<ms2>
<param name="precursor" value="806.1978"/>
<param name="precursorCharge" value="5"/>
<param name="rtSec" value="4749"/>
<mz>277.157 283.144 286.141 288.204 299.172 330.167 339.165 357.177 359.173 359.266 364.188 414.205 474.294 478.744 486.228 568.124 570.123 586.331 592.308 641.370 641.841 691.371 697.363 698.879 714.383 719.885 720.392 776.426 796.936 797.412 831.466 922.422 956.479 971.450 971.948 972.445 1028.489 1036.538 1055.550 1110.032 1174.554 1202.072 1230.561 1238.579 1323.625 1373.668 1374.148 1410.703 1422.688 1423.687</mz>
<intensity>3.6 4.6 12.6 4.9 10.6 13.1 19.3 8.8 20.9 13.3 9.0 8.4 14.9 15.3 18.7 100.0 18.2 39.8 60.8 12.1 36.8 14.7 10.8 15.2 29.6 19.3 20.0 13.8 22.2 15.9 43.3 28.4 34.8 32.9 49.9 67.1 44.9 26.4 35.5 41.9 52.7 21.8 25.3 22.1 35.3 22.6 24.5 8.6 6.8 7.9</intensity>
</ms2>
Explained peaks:
922.42	y17^2+
971.95	y18^2+
1028.49	y19^2+
1110.03	y20^2+
1174.55	y21^2+
1238.58	y22^2+
1323.63	y24^2+
1422.69	y26^2+
956.48	b8
478.74	b8^2+
1055.55	b9
592.31	b10^2+
641.84	b11^2+
691.37	b12^2+
719.89	b13^2+
776.43	b14^2+
831.47	b15-H2O^2+
277.16	int. YL
299.17	int. GLQ
359.17	int. INM
720.39	b13^2+ isotope
972.45	y18^2+ isotope
Best match: VLEDSRQQVQVVGLQEYLVTCADDVIKM[+15.9949]INMGSACR, probability 55%; alternatively VLEDSRQQVQVVGLQEYLVTCADDVIKMINM[+15.9949]GSACR, probability 30%
Protein match: Kinesin-like protein KIF2C (Kif2c, Q922S8)
Protein positions: 417-452
Protein's organism: Mus musculus
Precursor neutral mass: 4025.953 Da

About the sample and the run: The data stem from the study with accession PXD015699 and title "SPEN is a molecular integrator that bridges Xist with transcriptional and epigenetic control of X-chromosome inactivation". Derived from Mus musculus. Conditions of this sample: material: nuclear extract; extract: GFP-trap immunoprecipitate. The digesting enzyme was trypsin. Instrument used: Q Exactive HF-X. Fragmentation used: HCD.